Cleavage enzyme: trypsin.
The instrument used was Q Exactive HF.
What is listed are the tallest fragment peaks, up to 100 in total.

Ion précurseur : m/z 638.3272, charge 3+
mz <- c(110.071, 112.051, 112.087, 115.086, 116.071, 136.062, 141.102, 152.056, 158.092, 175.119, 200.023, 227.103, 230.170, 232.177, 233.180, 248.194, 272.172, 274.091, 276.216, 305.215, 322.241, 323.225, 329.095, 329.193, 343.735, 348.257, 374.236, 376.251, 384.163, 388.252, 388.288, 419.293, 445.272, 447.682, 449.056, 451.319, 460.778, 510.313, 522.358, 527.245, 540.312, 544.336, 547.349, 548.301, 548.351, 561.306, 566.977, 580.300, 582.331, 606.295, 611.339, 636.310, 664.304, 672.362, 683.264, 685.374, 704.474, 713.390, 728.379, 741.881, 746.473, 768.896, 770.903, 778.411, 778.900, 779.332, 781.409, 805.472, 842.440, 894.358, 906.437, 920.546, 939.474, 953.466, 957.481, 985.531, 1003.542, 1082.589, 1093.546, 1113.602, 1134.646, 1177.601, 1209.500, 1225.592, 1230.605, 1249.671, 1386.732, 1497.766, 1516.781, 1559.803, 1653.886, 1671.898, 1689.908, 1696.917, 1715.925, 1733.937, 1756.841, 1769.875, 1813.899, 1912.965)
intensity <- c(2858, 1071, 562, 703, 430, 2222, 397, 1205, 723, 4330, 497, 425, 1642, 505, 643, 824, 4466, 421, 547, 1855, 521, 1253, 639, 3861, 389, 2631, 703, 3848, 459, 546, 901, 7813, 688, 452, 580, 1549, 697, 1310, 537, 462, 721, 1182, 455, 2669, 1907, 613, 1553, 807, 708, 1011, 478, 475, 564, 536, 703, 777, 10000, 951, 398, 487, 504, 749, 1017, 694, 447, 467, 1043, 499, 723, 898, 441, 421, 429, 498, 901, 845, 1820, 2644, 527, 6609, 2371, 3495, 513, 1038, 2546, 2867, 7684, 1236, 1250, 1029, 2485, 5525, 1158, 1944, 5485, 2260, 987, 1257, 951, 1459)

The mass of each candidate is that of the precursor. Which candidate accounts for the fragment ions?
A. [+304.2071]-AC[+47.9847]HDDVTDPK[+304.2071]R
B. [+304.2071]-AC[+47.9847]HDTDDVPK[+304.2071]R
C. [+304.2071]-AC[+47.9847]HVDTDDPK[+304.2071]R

A
Counting the matched b and y ions gives 15 for A, 10 for B and 8 for C.

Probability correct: 90%
Peak identities:
110.07  imm H
112.09  imm R-NH3
158.09  y1-NH3+
175.12  y1+
305.22  cleaved tag
348.26  a1+
376.25  b1+
447.68  b5++
460.78  y5++
510.31  y6++
527.25  b2+
636.31  a3+
664.30  b3+
704.47  y3+
779.33  b4+
894.36  b5+
920.55  y5+
1134.65  y7+
1209.50  b8+
1249.67  y8+
1386.73  y9+
1912.97  parent+